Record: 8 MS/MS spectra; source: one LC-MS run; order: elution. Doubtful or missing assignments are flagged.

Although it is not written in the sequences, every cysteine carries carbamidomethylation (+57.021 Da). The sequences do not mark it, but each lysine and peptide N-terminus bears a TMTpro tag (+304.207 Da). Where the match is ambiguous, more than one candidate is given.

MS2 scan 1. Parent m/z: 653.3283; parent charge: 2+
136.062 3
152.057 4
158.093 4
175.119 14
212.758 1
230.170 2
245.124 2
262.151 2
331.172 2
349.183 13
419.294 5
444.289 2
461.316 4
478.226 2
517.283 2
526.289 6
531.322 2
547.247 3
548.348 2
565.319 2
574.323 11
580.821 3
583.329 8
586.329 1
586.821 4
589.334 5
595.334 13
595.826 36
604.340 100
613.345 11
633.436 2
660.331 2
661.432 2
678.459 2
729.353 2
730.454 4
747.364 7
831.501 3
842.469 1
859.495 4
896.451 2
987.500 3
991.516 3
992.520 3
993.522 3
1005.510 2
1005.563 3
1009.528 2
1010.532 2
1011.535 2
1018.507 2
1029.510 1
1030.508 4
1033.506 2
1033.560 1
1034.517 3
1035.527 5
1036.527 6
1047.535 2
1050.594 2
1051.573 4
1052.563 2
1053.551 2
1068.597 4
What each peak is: {"y1 +R": 175.119, "y2 +S": 262.151, "y3 +S": 349.183, "y4 +E": 478.226, "b1 +R": 461.316, "b2 +S": 548.348, "b3 +I": 661.432, "y1-NH3": 158.093, "y2-NH3": 245.124, "y3-H2O": 331.172, "y5-H3PO4": 547.247, "y6-H3PO4": 660.331, "y7-H3PO4": 747.364, "b2-NH3": 531.322, "b4-H3PO4": 730.454, "b5-H3PO4": 859.495, "b7-H3PO4": 1033.560, "b7-H3PO4^2": 517.283, "a3": 633.436, "parent-H3PO4^2": 604.340}
Shortlist: {"RSIS(+79.97)ESSR": 0.99}
Calculated monoisotopic mass: 1304.6410 Da

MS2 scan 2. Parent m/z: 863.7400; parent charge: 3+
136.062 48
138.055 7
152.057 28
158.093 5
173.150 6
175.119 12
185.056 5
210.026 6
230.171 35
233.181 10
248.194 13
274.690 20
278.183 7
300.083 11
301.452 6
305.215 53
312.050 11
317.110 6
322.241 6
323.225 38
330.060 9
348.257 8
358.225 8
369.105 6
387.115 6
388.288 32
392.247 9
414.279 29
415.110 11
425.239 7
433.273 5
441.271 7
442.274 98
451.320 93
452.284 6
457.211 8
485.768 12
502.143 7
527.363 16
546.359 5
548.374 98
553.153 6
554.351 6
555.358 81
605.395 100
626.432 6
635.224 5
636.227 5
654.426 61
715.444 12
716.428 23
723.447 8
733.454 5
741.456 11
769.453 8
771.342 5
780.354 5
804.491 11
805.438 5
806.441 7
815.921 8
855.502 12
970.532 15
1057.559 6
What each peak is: {"y1 +K": 451.320, "y2 +P": 548.374, "y2^2": 274.690, "y3 +G": 605.395, "y4 +Q": 733.454, "y5 +A": 804.491, "b1 +H": 442.274, "b2 +I": 555.358, "b2^2": 278.183, "b3 +V": 654.426, "b4 +S": 741.456, "b5 +N": 855.502, "b6 +D": 970.532, "b6^2": 485.768, "b7 +S": 1057.559, "y4-H2O": 715.444, "y4-NH3": 716.428, "b4-H2O": 723.447, "a1": 414.279, "a2": 527.363, "a3": 626.432, "internal SND": 317.110, "tag ion": 305.215}
Shortlist: {"HIVSNDSS(+79.97)DSDDEAQGPK": 0.50, "HIVSNDSSDS(+79.97)DDEAQGPK": 0.45, "HIVSNDS(+79.97)SDSDDEAQGPK": 0.05}
The peaks do not settle the modification site.

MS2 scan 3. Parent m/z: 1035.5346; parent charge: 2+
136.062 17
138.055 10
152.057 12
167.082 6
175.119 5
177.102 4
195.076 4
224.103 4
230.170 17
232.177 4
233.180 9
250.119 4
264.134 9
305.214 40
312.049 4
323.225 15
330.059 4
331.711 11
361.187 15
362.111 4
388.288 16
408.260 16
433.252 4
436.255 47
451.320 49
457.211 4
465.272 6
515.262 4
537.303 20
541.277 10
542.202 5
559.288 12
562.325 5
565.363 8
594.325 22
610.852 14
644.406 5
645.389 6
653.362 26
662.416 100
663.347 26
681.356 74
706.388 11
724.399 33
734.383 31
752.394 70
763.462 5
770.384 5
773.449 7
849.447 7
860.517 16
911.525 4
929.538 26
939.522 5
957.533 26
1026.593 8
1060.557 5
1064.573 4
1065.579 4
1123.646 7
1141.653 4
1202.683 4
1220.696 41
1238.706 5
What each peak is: {"y1 +K": 451.320, "y2 +N": 565.363, "y3 +P": 662.416, "y4 +T": 763.462, "y5 +P": 860.517, "b1 +M": 436.255, "b2 +T": 537.303, "b3 +G": 594.325, "b4 +S": 681.356, "b5 +A": 752.394, "b6 +P": 849.447, "y3-H2O": 644.406, "y3-NH3": 645.389, "y6-H3PO4": 929.538, "y7-H3PO4": 1026.593, "y8-H3PO4": 1123.646, "y8-H3PO4^2": 562.325, "y9-H3PO4": 1220.696, "y9-H3PO4^2": 610.852, "b4-H2O": 663.347, "b5-H2O": 734.383, "a1": 408.260, "a4": 653.362, "a5": 724.399, "internal PPS(+79.97)": 362.111, "tag ion": 305.214}
Shortlist: {"MTGSAPPPS(+79.97)PTPNK": 0.99}
Calculated monoisotopic mass: 2069.0514 Da

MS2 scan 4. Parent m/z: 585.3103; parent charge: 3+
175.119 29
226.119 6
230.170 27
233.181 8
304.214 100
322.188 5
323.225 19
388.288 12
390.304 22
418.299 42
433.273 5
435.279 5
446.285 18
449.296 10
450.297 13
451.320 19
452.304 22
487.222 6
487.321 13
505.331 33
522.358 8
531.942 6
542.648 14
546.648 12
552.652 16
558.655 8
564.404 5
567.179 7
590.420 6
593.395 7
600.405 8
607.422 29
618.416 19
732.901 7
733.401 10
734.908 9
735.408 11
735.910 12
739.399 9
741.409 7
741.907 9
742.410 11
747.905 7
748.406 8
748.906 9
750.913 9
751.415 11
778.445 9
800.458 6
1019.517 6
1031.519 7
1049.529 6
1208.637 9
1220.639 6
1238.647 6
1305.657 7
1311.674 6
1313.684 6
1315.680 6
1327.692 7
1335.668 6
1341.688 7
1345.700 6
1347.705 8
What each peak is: {"y1 +R": 175.119, "y2 +K": 607.422, "y2^2": 304.214, "b1 +I": 418.299, "b2 +S": 505.331, "b3 +I": 618.416, "b4 +C": 778.445, "y8-H3PO4": 1238.647, "b2-H2O": 487.321, "b3-H2O": 600.405, "b7-H3PO4": 1049.529, "a1": 390.304, "a3": 590.420, "parent-H3PO4^3": 552.652}
Shortlist: {"ISICSS(+79.97)DKR": 0.60, "ISICS(+79.97)SDKR": 0.35}
The peaks do not settle the modification site.

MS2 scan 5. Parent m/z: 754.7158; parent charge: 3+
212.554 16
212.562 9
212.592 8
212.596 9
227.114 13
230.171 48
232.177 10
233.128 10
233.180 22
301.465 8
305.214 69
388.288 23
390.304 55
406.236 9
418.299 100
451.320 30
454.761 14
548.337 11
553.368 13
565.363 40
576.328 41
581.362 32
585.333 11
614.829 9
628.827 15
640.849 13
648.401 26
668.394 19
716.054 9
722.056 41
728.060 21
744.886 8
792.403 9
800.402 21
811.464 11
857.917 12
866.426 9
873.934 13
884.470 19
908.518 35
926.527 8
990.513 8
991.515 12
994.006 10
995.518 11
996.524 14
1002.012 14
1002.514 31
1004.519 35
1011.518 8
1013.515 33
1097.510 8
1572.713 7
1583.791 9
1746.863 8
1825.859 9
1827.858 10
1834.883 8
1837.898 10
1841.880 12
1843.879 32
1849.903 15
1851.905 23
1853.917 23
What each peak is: {"y1 +K": 451.320, "y2 +N": 565.363, "b1 +L": 418.299, "b2 +Y": 581.362, "b3 +S": 668.394, "b5 +SE": 884.470, "b6 +E": 1013.515, "b8^2 +SR": 628.827, "y2-NH3": 548.337, "y3-H3PO4": 648.401, "y4-H3PO4": 811.464, "y4-H3PO4^2": 406.236, "y5-H3PO4": 908.518, "y5-H3PO4^2": 454.761, "y7-H3PO4^2": 576.328, "y8-H3PO4^2": 640.849, "y11-H3PO4": 1583.791, "y11-H3PO4^2": 792.403, "y12-H3PO4": 1746.863, "y12-H3PO4^2": 873.934, "b11-H3PO4^2": 800.402, "a1": 390.304, "a2": 553.368, "parent-H3PO4^3": 722.056, "tag ion": 305.214}
Shortlist: {"LYSSEESRPYT(+79.97)NK": 0.99}
Calculated monoisotopic mass: 2261.1226 Da

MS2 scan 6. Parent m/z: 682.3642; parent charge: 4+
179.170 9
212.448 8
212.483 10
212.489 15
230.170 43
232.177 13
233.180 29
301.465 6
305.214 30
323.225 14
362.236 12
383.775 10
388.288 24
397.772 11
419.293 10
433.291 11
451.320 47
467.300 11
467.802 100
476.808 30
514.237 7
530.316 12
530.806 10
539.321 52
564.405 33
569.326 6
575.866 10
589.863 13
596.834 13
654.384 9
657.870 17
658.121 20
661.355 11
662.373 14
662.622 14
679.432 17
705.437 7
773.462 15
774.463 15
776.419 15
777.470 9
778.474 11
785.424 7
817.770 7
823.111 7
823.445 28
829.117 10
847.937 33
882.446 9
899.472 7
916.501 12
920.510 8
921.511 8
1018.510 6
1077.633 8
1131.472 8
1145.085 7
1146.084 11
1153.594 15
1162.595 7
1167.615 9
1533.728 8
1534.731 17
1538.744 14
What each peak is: {"y1 +K": 451.320, "y2 +L": 564.405, "y3 +D": 679.432, "y6 +QNR": 1077.633, "y6^2": 539.321, "y7^2 +D": 596.834, "y8^2 +E": 661.355, "y11^2 +PFE": 847.937, "b1 +G": 362.236, "b2^2 +K": 397.772, "b3^2 +A": 433.291, "y6-H2O^2": 530.316, "y6-NH3^2": 530.806, "y12-H3PO4^2": 882.446, "b4-H3PO4^2": 467.802, "b6-H3PO4^2": 589.863, "b7-H3PO4^2": 654.384, "b9-H3PO4^2": 776.419, "parent-H3PO4^4": 657.870, "internal DQNR": 514.237, "tag ion": 305.214, "parent-H3PO4^4 13C": 658.121}
Shortlist: {"GKAS(+79.97)PFEEDQNRDLK": 0.99}
Calculated monoisotopic mass: 2725.4258 Da; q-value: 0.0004

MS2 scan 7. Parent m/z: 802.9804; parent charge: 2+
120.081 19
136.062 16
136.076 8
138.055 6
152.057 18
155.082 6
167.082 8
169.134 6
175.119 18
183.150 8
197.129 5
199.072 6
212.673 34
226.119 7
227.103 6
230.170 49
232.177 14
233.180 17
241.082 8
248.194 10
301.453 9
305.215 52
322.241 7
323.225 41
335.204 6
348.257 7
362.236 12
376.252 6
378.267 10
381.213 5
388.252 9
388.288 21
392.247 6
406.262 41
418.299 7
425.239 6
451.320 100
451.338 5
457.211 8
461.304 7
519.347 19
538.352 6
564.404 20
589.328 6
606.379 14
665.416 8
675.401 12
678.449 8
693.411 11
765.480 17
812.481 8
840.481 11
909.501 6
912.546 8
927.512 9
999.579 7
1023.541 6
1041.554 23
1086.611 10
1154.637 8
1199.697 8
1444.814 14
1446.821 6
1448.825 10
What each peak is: {"y1 +K": 451.320, "y2 +L": 564.404, "y3 +N": 678.449, "y4 +S": 765.480, "y5 +F": 912.546, "y6 +S": 999.579, "y7 +S": 1086.611, "y8 +L": 1199.697, "b1 +T": 406.262, "b2 +L": 519.347, "b3 +S": 606.379, "b4 +S": 693.411, "b5 +F": 840.481, "b6 +S": 927.512, "b7 +N": 1041.554, "b8 +L": 1154.637, "b4-H2O": 675.401, "b6-H2O": 909.501, "b7-H2O": 1023.541, "a1": 378.267, "a4": 665.416, "a5": 812.481, "F immonium": 120.081, "tag ion": 305.215}
Shortlist: {"TLSSFSNLK": 0.99}
Calculated monoisotopic mass: 1603.9431 Da; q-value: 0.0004

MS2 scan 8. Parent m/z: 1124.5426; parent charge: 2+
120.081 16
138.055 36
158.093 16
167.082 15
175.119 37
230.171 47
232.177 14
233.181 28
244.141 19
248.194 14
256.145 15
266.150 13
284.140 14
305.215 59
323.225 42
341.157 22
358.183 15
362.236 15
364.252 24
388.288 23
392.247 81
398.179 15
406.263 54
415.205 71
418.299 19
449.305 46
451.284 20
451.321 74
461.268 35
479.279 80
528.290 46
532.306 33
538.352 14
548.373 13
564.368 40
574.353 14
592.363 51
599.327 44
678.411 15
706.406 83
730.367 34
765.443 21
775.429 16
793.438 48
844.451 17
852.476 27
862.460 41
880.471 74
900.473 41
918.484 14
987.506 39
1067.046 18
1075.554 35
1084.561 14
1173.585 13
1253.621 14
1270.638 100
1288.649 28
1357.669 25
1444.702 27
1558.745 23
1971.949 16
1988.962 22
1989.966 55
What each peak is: {"y1 +R": 175.119, "b1 +S": 392.247, "b2 +S": 479.279, "b3 +L": 592.363, "b4 +N": 706.406, "b5 +S": 793.438, "b6 +S": 880.471, "y1-NH3": 158.093, "y2-H3PO4": 244.141, "y3-H3PO4": 358.183, "y4-H3PO4": 415.205, "y5-H3PO4": 528.290, "y6-H3PO4": 599.327, "y7-H3PO4": 730.367, "y9-H3PO4": 900.473, "y10-H3PO4": 987.506, "y11-H3PO4": 1173.585, "y12-H3PO4": 1270.638, "y13-H3PO4": 1357.669, "y14-H3PO4": 1444.702, "y15-H3PO4": 1558.745, "b2-H2O": 461.268, "b3-H2O": 574.353, "b5-H2O": 775.429, "b6-H2O": 862.460, "a1": 364.252, "a2": 451.284, "a3": 564.368, "a4": 678.411, "a5": 765.443, "a6": 852.476, "parent-H3PO4^2": 1075.554, "internal PW-CO": 256.145, "internal PW": 284.140, "tag ion": 305.215}
Shortlist: {"SSLNSSPWSGLMALGNS(+79.97)R": 0.99}
Calculated monoisotopic mass: 2247.0680 Da; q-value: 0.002

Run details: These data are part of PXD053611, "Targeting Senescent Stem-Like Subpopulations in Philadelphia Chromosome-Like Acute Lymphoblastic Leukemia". Species sampled: Mus musculus. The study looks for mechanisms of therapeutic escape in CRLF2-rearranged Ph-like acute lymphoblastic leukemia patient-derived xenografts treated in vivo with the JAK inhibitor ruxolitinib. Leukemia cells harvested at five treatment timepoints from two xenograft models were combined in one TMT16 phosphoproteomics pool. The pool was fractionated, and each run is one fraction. Cells were lysed, digested, desalted and labelled with TMT16, then pooled. The pool was separated by high-pH HPLC into 40 fractions concatenated to 20. Phosphopeptides were enriched with TiO2 and analysed on a Q Exactive HF. Digestion enzyme: trypsin. Measured on Q Exactive HF (HCD).